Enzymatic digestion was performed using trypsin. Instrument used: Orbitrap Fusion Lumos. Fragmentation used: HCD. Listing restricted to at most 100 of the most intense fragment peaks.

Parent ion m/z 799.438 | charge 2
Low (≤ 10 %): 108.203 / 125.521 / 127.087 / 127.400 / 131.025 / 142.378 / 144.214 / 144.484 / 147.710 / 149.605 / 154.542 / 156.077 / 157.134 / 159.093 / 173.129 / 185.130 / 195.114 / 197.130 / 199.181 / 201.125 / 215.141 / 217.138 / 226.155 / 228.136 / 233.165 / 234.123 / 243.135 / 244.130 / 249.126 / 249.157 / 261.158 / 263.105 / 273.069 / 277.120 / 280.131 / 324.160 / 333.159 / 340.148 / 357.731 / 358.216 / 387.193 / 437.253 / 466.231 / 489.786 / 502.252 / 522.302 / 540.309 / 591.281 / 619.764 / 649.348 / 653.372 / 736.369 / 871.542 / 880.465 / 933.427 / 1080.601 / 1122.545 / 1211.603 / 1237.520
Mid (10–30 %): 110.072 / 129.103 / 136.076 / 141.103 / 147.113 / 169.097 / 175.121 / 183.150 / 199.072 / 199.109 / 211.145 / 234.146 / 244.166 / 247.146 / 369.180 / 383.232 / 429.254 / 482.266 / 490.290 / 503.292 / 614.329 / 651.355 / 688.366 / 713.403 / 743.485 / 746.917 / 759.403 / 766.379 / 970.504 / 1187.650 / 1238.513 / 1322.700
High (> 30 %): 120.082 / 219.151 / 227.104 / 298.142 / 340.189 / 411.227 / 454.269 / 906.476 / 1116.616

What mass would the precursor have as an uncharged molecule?
Using (m/z − 1.00728) × 2, the mass is 1596.861 Da.

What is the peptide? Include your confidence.
APELAPIFAGQVQEK
Conf.: 99%

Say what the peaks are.
120.082 [imm(F)] | 129.103 [y1-18] | 141.103 [a2] | 147.113 [y1] | 169.097 [b2] | 280.131 [b3-18] | 298.142 [b3] | 340.189 [internal PEL] | 358.216 [internal PIF] | 383.232 [a4] | 387.193 [y3-17] | 411.227 [b4] | 429.254 [internal APIF] | 454.269 [a5] | 482.266 [b5] | 503.292 [y4] | 614.329 [y5-17] | 688.366 [y6] | 759.403 [y7] | 906.476 [y8] | 1116.616 [y10] | 1187.650 [y11] | 1322.700 [b13]

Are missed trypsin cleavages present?
There are none.

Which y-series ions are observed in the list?
y1, y4, y6, y7, y8, y10 and y11.